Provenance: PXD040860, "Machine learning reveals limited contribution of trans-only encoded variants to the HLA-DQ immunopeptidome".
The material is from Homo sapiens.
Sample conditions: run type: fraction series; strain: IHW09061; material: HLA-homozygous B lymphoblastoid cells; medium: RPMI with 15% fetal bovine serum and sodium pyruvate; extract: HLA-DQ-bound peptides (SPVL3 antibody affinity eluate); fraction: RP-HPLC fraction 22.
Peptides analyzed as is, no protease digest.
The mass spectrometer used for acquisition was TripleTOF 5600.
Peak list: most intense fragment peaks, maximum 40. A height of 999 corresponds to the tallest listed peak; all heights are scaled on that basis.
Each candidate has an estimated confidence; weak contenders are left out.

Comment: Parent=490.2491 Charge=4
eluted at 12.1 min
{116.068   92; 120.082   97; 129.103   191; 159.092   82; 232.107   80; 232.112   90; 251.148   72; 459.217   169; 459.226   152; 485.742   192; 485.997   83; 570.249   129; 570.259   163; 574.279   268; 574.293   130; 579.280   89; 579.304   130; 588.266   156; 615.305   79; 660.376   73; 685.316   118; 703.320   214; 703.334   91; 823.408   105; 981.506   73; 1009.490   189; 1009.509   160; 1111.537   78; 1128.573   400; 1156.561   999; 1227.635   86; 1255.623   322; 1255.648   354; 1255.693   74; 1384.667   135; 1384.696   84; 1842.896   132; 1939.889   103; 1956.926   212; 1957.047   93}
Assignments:
- y1, 116.068
- y5, 574.279
- y6, 703.320
- b6, 660.376
- b7, 823.408
- b8, 1009.509
- b9, 1156.561
- b10, 1255.648
- b11, 1384.667
- b15, 1842.896
- y6-H2O, 685.316
- b9-NH3++, 570.259
- a8, 981.506
- a9, 1128.573
- a10, 1227.635
- precursor-H2O++++, 485.742
- precursor-NH3++++, 485.997
- int HL, 251.148
- int SQKD, 459.217
- immonium F, 120.082
- immonium W, 159.092
Peptide call: GSKHLHYWFVESQKDP (0.90)
Modifications: none | Elemental formula: C91H128N24O25 | Bond coverage: 7 of 15 | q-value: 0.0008 | Residues the ladder does not order: G1-H6, S12-D15